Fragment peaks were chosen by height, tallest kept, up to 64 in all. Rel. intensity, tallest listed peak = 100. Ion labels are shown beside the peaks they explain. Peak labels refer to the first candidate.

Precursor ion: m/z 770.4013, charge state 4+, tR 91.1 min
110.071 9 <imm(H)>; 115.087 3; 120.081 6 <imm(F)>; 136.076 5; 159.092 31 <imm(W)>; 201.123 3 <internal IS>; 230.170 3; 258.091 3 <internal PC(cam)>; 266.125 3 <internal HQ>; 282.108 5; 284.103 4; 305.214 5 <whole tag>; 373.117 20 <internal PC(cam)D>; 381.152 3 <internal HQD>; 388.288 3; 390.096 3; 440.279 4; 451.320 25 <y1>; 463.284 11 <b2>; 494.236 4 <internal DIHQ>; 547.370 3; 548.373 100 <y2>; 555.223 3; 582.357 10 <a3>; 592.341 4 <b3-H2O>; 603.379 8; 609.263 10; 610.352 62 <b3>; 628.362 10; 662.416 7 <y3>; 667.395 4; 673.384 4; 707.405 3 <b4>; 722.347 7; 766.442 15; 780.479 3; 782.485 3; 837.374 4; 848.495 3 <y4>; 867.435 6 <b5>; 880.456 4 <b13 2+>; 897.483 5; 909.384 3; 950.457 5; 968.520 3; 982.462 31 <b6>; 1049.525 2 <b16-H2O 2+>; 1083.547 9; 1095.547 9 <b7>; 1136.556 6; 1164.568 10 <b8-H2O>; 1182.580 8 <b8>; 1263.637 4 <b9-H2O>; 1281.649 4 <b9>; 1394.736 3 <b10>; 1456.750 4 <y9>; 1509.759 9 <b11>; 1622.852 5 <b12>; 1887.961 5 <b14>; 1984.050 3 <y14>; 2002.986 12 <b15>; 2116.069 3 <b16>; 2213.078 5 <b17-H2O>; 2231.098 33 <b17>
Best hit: (tmtpro)-GTFPC(cam)DISVLDIHQDLDWNPK(tmtpro) - 0.99
PTMs: a TMTpro tag on the N-terminus, carbamidomethylation on C5 and a TMTpro tag on K21
Elemental formula: C126[13C]14H214N30[15N]4O41S
Bond coverage: 19 of 20
Order taken from the database: G1-T2

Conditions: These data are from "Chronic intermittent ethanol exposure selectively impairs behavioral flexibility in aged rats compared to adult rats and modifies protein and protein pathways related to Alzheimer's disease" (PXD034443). Source organism: Rattus norvegicus. Conditions of this sample: material: hippocampus; time: aged (70 weeks old at start); tmt mix: ethanol gavage and water gavage rats; fraction: 2. Digestion was done with trypsin. Measurements were performed with Q Exactive HF as the instrument.